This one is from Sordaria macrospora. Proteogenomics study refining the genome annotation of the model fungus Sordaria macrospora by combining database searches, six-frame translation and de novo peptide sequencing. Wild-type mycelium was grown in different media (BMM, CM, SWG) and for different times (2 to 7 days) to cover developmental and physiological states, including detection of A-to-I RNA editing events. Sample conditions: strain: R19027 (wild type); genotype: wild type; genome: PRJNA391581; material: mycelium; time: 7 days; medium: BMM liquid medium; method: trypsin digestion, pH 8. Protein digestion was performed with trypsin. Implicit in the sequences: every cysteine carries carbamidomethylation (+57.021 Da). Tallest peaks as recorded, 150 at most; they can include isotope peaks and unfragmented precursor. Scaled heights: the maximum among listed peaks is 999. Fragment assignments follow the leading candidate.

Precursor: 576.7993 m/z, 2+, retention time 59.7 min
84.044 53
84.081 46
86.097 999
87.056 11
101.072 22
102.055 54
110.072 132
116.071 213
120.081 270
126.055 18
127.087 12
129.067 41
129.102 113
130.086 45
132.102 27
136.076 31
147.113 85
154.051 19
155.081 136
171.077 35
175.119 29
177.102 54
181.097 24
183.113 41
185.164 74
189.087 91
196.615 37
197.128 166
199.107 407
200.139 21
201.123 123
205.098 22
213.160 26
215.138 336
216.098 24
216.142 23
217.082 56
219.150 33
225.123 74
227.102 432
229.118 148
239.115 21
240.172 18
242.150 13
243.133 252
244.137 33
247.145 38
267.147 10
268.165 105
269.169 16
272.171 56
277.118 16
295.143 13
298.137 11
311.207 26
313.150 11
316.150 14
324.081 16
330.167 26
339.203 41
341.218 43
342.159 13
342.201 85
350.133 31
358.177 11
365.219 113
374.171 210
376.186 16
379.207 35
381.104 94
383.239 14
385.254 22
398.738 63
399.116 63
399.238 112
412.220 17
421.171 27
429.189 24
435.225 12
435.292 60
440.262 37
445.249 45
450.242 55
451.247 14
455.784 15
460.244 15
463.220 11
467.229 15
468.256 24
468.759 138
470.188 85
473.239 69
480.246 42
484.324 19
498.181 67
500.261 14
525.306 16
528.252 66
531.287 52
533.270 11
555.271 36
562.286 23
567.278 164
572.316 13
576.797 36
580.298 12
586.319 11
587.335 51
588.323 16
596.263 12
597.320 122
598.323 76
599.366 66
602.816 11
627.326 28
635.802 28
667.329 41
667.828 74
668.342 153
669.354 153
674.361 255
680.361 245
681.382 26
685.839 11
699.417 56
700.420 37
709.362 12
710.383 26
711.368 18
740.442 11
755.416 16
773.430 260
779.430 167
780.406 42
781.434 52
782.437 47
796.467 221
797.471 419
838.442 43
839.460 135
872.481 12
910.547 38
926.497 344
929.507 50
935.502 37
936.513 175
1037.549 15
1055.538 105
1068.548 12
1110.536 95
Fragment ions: 84.044 [immonium E-H2O], 84.081 [immonium K-NH3], 86.097 [immonium L/I], 102.055 [immonium E], 120.081 [immonium F], 129.102 [y1-H2O+], 130.086 [y1-NH3+], 147.113 [y1+], 199.107 [a2+], 200.139 [y2-H2O+], 201.123 [y2-NH3+], 227.102 [b2+], 298.137 [int. ISD-H2O], 316.150 [int. ISD], 350.133 [int. SDF], 358.177 [int. EFV-H2O], 365.219 [y3+], 374.171 [b3+], 376.186 [int. EFV], 421.171 [int. SDFA], 463.220 [y4-NH3+], 473.239 [b4+], 480.246 [y4+], 567.278 [y5+], 576.797 [p++], 586.319 [b5+], 680.361 [y6+], 779.430 [y7+], 926.497 [y8+], 1055.538 [y9+]
Sequence: PEFVISDFAK
ID confidence: almost certain, 99%
Mods: none
Molecular formula: C55H81N11O16
Calculated monoisotopic mass: 1151.5863 Da
Precursor mass error: -1.9 ppm
Explained intensity: 38%
Bonds covered: 8 of 9
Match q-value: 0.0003
Protein: Ubiquitin-activating enzyme E1 1 (SMACR_01774, A0A8S9A3E3)
Taxon: Sordaria macrospora
Observed mass: 1151.584 Da
Order taken from the database: F8-A9